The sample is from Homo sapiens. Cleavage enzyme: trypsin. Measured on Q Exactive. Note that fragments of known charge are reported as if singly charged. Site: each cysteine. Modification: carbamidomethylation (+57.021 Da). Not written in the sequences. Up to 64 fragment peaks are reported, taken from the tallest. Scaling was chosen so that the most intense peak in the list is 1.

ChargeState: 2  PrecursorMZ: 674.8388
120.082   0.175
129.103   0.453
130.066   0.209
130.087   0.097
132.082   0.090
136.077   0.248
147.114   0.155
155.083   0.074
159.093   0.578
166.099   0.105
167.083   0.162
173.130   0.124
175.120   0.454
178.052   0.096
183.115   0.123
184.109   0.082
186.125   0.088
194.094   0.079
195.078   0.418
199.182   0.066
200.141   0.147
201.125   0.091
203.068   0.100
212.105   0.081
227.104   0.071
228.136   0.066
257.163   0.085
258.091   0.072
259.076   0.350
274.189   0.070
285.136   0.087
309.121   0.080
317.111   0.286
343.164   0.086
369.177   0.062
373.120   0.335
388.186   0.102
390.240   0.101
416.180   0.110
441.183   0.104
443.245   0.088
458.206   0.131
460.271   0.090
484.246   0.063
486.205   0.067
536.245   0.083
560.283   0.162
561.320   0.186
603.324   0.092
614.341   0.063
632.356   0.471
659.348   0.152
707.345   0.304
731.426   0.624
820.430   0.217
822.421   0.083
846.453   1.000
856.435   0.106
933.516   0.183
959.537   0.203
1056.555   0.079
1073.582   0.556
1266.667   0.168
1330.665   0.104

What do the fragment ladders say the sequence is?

The neutral mass of the precursor (m/z 674.8388, 2+) is 1347.663 Da.

y series, C-terminal end first, starting from the mass of water plus a proton (19.018):
y1 175.120: +156.102 = R
y2 274.189: +99.069 = V
y3 460.271: +186.082 = W
y4 561.320: +101.049 = T
y5 632.356: +71.036 = A
y6 731.426: +99.070 = V
y7 846.453: +115.027 = D
y8 959.537: +113.084 = L/I
y9 1073.582: +114.045 = N
Last y -> MH+ (whole peptide): 275.09 = a gap that fits M(+15.99) + Q (order open)

Putting the steps together: <275.09>NLDVATWVR. This is not a full sequence. Mass does not tell L from I, so L stands for either.

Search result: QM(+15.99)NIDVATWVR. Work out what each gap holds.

QM(+15.99) accounts for the 275.09 gap (calc. 275.094).
Peptide mass: 1347.661 Da (calculated).

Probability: 99%
What each peak is:
y7	846.453
y6	731.426
imm(W)	159.093
y9	1073.582
y5	632.356
y1	175.120
b2-NH3	259.076
b3-NH3	373.120
y8	959.537
y4	561.320
int NI-CO	200.141
y3	460.271
y3-NH3	443.245
int NID	343.164
y2-NH3	257.163
b2-CH4SO	212.105
y9-NH3	1056.555
b2-H2O	258.091
y2	274.189
b4-NH3	486.205
int NI	228.136
y5-H2O	614.341